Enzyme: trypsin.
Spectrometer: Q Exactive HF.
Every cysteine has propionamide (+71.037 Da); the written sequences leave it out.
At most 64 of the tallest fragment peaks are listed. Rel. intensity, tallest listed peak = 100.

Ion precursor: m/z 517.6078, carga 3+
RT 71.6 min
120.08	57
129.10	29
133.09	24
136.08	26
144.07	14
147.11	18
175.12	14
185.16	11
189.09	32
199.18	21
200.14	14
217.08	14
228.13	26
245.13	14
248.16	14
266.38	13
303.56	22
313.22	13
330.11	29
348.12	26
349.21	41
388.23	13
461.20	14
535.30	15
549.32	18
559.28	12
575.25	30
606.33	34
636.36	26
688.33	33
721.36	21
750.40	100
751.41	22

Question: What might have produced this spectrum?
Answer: DTMLNIINSSITTK
Probability: 99%

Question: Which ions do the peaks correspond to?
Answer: 147.11 = y1, 248.16 = y2, 349.21 = y3, 549.32 = y5, 636.36 = y6, 750.40 = y7, 217.08 = b2, 348.12 = b3, 461.20 = b4, 575.25 = b5, 688.33 = b6, 129.10 = y1-H2O, 330.11 = b3-H2O, 189.09 = a2, 200.14 = internal-LN-CO, 228.13 = internal-LN, 245.13 = internal-ML

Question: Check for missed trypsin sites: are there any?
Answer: No site was missed.

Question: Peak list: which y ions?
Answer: y1, y2, y3, y5, y6 and y7.

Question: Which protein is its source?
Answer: T-complex protein 1 subunit gamma (CCT3, Q3T0K2), residues 150 to 163.